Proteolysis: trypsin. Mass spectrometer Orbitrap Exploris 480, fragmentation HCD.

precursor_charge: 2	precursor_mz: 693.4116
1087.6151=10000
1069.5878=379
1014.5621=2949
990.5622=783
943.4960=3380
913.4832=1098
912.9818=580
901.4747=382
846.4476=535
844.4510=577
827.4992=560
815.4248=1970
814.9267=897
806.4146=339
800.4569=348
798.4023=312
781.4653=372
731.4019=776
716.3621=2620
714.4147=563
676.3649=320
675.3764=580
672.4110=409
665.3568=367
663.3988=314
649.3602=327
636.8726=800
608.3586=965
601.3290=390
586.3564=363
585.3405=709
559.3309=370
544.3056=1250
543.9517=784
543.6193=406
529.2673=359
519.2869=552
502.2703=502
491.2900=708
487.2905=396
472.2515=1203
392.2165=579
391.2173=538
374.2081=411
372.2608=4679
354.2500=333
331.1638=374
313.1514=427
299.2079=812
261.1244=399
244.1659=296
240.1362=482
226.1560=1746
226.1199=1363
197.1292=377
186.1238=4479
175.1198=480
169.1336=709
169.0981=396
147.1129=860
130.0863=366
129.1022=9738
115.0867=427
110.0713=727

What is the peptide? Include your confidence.
IGKPYIQVDPKK
Confidence in the match: 0.99
Other possibilities: none

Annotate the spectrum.
mz,ion
129.1022,y1-H2O
130.0863,y1-NH3
147.1129,y1
299.2079,b3
354.2500,y3-H2O
372.2608,y3
374.2081,int PYI
487.2905,y4
544.3056,y9^2
586.3564,y5
608.3586,y10^2
636.8726,y11^2
672.4110,b6
714.4147,y6
716.3621,int PYIQVD
827.4992,y7
990.5622,y8
1014.5621,b9
1087.6151,y9

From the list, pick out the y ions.
y1, y3, y4, y5, y6, y7, y8, y9, y10 and y11.

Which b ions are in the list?
b3, b6 and b9.

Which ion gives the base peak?
The peak at m/z 1087.6151 belongs to y9, i.e. the last 9 residues (PYIQVDPKK), charge 1+.

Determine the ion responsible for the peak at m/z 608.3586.
m/z 608.3586 is y10^2: the last 10 residues (KPYIQVDPKK), charge 2+.